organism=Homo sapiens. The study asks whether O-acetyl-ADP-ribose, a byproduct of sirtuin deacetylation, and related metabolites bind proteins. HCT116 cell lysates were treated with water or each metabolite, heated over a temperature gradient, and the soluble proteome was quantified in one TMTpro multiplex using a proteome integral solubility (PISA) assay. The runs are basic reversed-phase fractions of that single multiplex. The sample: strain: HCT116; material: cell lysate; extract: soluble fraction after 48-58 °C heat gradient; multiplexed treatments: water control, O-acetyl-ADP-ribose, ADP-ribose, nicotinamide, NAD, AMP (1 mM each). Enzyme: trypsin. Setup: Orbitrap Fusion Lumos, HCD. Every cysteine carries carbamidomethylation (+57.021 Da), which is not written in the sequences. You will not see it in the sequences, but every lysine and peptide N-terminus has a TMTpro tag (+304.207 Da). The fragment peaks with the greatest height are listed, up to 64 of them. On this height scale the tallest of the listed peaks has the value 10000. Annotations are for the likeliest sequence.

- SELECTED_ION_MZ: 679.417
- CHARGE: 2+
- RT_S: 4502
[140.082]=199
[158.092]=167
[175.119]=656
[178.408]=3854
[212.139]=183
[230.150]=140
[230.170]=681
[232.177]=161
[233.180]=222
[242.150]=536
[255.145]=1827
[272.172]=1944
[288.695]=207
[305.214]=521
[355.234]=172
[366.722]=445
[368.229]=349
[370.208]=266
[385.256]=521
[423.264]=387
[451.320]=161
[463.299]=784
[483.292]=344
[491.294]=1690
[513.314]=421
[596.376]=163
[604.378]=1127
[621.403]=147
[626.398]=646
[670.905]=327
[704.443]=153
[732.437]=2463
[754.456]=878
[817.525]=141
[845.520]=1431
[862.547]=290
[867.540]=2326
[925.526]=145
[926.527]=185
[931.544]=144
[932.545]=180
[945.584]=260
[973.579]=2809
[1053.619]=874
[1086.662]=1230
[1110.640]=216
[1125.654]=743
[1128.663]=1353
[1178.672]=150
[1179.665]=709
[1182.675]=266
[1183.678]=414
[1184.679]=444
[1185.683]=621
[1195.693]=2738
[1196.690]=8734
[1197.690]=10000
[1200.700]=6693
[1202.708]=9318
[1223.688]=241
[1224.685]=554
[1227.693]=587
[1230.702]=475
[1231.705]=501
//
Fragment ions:
| m/z | ion |
|---|---|
| 175.119 | y1 |
| 272.172 | y2 |
| 385.256 | y3 |
| 513.314 | y4 |
| 626.398 | y5 |
| 754.456 | y6 |
| 867.540 | y7 |
| 491.294 | b1 |
| 604.378 | b2 |
| 732.437 | b3 |
| 845.520 | b4 |
| 973.579 | b5 |
| 1086.662 | b6 |
| 158.092 | y1-17 |
| 255.145 | y2-17 |
| 368.229 | y3-17 |
| 463.299 | a1 |
| 704.443 | a3 |
| 817.525 | a4 |
| 945.584 | a5 |
| 670.905 | parent-17^2 |
| 355.234 | int(LQL) |
| 370.208 | int(QLQ) |
| 483.292 | int(LQLQ) |
| 305.214 | intact tag |
Ranking:
#1 WLQLQIPR (99%)
Modifications: only the fixed ones
Formula: C58[13C]7H105N15[15N]2O14
Monoisotopic mass: 1356.8202 Da
Matched intensity: 30%
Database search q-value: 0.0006
Specificity: one end was not made by the enzyme
Order not shown by the fragments: none